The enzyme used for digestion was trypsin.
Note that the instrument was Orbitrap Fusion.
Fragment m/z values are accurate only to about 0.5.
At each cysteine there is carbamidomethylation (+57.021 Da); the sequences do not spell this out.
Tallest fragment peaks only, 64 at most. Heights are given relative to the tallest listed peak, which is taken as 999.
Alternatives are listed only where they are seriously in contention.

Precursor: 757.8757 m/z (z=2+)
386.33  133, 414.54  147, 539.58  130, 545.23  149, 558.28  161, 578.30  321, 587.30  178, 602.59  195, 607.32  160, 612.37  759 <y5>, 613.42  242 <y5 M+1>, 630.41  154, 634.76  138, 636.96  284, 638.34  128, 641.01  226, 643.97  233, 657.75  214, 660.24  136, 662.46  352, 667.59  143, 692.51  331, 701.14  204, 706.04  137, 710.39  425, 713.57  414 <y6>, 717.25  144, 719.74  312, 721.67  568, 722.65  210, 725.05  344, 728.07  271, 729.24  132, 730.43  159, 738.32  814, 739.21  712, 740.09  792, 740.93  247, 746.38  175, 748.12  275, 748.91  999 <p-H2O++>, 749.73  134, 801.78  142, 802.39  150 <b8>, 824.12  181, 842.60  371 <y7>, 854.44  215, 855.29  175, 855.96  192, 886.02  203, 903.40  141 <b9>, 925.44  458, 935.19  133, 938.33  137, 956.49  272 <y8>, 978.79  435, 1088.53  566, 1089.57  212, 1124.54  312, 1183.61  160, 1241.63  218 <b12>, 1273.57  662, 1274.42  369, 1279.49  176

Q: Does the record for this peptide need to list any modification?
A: No modification to report.

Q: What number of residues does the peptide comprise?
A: 14 amino acid residues.

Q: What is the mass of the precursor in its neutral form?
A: That works out to 1513.737 Da: (m/z − 1.00728) × 2.

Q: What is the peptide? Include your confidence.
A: LSEGGDNETPLQVR (99%)

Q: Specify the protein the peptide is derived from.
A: Calcium-transporting ATPase (KP509_10G051700, A0A8T2TXG8), residues 323 to 336.